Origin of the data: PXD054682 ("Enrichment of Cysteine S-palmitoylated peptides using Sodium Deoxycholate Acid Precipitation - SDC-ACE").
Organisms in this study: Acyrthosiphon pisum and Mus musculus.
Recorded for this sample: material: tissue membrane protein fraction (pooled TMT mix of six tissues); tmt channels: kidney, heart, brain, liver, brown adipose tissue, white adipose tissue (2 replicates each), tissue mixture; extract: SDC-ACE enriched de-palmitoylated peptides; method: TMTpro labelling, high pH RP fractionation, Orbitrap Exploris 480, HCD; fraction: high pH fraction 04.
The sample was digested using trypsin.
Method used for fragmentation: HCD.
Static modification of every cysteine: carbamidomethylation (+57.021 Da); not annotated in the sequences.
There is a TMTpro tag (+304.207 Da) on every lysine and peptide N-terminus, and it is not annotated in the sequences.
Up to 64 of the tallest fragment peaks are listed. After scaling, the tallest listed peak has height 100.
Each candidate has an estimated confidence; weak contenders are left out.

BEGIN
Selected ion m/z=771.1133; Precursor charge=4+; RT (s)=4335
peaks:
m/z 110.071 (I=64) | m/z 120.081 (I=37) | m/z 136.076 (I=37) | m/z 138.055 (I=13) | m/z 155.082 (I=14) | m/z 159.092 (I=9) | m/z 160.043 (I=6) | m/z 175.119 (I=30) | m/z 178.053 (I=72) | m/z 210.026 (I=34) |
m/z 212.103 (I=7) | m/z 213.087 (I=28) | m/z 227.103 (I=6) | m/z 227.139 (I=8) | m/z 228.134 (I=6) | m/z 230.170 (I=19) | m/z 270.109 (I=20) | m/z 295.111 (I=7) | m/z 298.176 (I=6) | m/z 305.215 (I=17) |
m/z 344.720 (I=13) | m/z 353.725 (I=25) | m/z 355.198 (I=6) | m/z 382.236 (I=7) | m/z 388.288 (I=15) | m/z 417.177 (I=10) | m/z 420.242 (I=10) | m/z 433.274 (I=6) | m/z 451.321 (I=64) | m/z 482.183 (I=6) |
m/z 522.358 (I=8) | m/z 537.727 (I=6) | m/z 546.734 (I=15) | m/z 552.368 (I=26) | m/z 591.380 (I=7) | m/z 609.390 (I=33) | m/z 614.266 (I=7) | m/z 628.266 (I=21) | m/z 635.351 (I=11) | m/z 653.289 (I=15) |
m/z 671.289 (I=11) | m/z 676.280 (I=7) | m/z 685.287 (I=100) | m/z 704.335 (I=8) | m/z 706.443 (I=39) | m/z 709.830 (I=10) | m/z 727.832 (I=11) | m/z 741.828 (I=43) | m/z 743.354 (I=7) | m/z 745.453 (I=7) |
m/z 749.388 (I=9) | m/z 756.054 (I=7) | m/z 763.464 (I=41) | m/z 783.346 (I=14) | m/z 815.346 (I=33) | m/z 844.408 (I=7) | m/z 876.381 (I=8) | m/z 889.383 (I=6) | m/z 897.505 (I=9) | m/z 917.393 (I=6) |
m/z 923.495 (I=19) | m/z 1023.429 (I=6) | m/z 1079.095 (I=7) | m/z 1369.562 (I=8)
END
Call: DM(ox)HGDSEYNIM(ox)FGPDICGPGTK - 0.99
Modifications: oxidation on M2 and oxidation on M11
Monoisotopic mass: 3080.4175 Da
Intensity explained: 69%
Measured neutral mass: 3080.424 Da
Peak annotations:
- b9^2, 685.287
- y1, 451.321
- Imm-H, 110.071
- b10^2, 741.828
- y5, 763.464
- y4, 706.443
- Imm-Y, 136.076
- Imm-F, 120.081
- b11^2, 815.346
- y3, 609.390
- internal PD, 213.087
- y2, 552.368
- y4^2, 353.725
- b8^2, 628.266
- internal GPD, 270.109
- y6, 923.495
- intact tag, 305.215
- b7^2, 546.734
- internal GP, 155.082
- y4-H2O^2, 344.720
- b1, 420.242
- internal FGPD, 417.177
- b5, 876.381
- b3, 704.335
- b9, 1369.562
- y3-H2O, 591.380
- y5^2, 382.236
- b9-H2O^2, 676.280
- internal GPG, 212.103
- b4-H2O, 743.354
- y5-H2O, 745.453
- internal M(ox)F, 295.111
- b13^2, 917.393
- b15^2, 1023.429
- internal NI, 228.134
- b7-H2O^2, 537.727